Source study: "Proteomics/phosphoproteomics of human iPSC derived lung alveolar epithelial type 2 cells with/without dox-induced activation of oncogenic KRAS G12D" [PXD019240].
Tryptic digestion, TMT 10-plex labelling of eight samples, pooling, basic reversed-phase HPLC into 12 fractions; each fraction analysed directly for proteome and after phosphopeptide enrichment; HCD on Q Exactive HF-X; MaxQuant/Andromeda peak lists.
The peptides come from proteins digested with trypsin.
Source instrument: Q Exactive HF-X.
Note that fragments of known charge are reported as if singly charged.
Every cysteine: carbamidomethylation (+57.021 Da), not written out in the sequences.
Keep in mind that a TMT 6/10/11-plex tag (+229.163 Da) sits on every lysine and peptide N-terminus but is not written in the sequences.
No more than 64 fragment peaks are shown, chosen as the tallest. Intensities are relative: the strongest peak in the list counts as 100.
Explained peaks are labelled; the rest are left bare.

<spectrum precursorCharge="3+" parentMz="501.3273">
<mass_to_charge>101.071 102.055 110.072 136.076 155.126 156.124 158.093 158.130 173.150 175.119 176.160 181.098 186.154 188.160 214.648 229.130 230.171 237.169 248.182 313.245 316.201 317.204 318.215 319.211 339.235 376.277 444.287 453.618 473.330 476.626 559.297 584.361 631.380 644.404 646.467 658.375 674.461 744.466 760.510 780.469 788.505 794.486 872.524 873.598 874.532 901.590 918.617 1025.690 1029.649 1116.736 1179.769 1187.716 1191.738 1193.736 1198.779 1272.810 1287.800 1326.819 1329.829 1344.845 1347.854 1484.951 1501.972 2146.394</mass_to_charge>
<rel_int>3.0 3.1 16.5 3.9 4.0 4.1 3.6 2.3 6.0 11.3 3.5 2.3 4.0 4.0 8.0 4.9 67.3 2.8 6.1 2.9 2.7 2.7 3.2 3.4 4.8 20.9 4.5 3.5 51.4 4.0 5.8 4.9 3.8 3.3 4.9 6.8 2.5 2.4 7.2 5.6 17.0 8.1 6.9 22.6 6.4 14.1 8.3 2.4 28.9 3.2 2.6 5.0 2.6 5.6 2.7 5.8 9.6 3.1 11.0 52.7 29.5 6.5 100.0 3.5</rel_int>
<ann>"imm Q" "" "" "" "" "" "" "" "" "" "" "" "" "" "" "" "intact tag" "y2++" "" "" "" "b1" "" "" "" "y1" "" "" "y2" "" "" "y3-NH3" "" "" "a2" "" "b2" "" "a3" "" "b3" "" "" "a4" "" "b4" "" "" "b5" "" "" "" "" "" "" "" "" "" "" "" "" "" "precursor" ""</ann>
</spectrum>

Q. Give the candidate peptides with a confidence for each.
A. SKNLQPK (firm)

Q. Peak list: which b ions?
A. b1, b2, b3, b4 and b5.

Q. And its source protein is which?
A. Transcriptional adapter 3 (TADA3, O75528), residues 123 to 129.

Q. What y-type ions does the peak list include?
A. y1 and y2.